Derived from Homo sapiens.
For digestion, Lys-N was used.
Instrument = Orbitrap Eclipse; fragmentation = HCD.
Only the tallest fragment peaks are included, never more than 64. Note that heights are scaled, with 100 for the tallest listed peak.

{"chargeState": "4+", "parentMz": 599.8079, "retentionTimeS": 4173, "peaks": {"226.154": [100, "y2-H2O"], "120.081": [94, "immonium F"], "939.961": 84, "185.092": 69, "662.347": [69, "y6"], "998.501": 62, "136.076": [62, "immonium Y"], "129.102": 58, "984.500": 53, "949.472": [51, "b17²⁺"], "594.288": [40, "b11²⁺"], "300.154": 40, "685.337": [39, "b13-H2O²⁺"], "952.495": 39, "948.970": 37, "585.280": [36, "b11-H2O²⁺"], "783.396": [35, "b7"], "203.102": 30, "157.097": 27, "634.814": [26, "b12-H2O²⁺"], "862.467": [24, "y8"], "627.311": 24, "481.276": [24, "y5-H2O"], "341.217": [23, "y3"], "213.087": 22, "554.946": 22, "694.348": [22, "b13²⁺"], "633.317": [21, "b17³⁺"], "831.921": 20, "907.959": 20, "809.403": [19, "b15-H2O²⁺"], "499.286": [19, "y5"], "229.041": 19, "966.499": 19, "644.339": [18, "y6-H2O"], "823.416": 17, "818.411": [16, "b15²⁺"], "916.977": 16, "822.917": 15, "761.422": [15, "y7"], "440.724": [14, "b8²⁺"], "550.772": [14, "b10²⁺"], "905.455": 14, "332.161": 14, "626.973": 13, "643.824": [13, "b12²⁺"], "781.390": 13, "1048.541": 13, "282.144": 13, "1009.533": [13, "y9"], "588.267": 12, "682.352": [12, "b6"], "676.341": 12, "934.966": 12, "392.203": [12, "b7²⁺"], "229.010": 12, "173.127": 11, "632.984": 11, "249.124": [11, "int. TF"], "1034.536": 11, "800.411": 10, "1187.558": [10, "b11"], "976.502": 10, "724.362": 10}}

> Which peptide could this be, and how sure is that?
#1 KTHSVETPYGSVTFTVYGTPKP (0.99)